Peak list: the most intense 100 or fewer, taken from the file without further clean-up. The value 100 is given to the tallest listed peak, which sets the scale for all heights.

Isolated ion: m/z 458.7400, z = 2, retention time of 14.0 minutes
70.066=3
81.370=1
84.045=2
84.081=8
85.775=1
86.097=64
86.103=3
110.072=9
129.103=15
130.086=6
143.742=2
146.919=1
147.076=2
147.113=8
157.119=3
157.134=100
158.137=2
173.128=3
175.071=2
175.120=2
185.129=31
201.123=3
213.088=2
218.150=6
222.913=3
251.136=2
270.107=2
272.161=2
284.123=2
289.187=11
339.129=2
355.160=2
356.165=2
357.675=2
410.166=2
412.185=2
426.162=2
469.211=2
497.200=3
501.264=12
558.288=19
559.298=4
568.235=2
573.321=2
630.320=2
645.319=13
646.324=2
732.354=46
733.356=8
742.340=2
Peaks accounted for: 147.113 [y1+] | 218.150 [y2+] | 289.187 [y3+] | 501.264 [y5+] | 251.136 [y5++] | 558.288 [y6+] | 645.319 [y7+] | 732.354 [y8+] | 185.129 [b2+] | 272.161 [b3+] | 129.103 [y1-H2O+] | 130.086 [y1-NH3+] | 201.123 [y2-NH3+] | 357.675 [y8-H2O++] | 157.134 [a2+] | 147.076 [internal-SS-CO] | 175.071 [internal-SS] | 213.088 [internal-PD] | 270.107 [internal-GPD] | 284.123 [internal-PDA] | 355.160 [internal-PDAA] | 70.066 [P immonium] | 84.081 [K-NH3 immonium] | 86.097 [L/I immonium] | 158.137 [a2+ M+1] | 646.324 [y7+ M+1] | 733.356 [y8+ M+1]
Hits:
1. ALSSGPDAAK: 0.99
PTMs: none
Monoisotopic mass: 915.4662 Da
Backbone bonds with an ion: 7 of 9
From protein: Elongation factor 1-beta (BJF96_g4821, A0A2J8CWZ0)
Position in protein: 40-49
Neutral mass: 915.465 Da
Order taken from the database: A1-L2, P6-D7

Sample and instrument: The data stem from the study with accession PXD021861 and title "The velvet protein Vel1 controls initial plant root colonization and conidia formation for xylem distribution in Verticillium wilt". Sample origin: Verticillium dahliae JR2. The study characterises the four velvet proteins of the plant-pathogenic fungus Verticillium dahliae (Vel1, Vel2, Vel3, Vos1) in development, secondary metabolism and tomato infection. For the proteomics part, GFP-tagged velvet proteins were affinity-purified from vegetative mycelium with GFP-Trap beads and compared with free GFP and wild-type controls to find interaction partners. Sample details: strain: JR2; material: vegetative mycelium; medium: potato dextrose medium; time: 72 h growth; extract: GFP-Trap affinity pull-down eluate. Peptides were produced with trypsin as the protease. Fragmentation: HCD; instrument: Q Exactive HF.